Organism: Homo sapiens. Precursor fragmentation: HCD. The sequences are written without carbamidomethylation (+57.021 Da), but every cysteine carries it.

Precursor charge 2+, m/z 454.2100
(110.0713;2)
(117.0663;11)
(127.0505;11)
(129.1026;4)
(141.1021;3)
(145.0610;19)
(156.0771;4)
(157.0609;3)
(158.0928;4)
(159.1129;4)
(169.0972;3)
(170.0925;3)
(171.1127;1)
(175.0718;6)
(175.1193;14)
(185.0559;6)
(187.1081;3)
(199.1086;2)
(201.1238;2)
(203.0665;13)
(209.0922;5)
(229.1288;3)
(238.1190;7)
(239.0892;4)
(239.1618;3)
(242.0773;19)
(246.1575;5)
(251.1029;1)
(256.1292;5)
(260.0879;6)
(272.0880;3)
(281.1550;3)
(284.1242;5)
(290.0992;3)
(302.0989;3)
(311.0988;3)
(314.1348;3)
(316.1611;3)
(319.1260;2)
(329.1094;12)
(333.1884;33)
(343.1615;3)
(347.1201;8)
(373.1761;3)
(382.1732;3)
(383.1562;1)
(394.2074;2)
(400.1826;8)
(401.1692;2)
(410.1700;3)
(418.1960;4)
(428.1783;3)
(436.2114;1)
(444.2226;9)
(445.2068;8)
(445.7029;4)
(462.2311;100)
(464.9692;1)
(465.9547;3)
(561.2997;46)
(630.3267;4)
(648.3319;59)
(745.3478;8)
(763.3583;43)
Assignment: GSDSVESAR
Conf.: high
Alternatives: none found
PTMs: none | Chemical formula: C34H58N12O17 | Calculated monoisotopic mass: 906.4043 Da | Precursor mass error: +1.3 ppm | Cleavages seen: 7 of 8 | Protein match: Nucleoside diphosphate kinase 3 (NME3, Q13232) | Protein positions: 136-144
Fragment assignments:
* 117.0663 = a2
* 127.0505 = b2-H2O
* 145.0610 = b2
* 158.0928 = y1-NH3
* 159.1129 = internal-SV-CO
* 169.0972 = internal-SV-H2O
* 175.0718 = internal-SD-CO
* 175.1193 = y1
* 185.0559 = internal-SD-H2O
* 187.1081 = internal-SV
* 203.0665 = internal-SD
* 229.1288 = y2-NH3
* 242.0773 = b3-H2O
* 246.1575 = y2
* 260.0879 = b3
* 272.0880 = internal-SDS-H2O
* 281.1550 = y5 2+
* 290.0992 = internal-SDS
* 316.1611 = y3-NH3
* 319.1260 = a4
* 329.1094 = b4-H2O
* 333.1884 = y3
* 347.1201 = b4
* 373.1761 = y7-H2O 2+
* 428.1783 = b5-H2O
* 444.2226 = y4-H2O
* 445.2068 = precursor-H2O 2+
* 462.2311 = y4
* 561.2997 = y5
* 630.3267 = y6-H2O
* 648.3319 = y6
* 745.3478 = y7-H2O
* 763.3583 = y7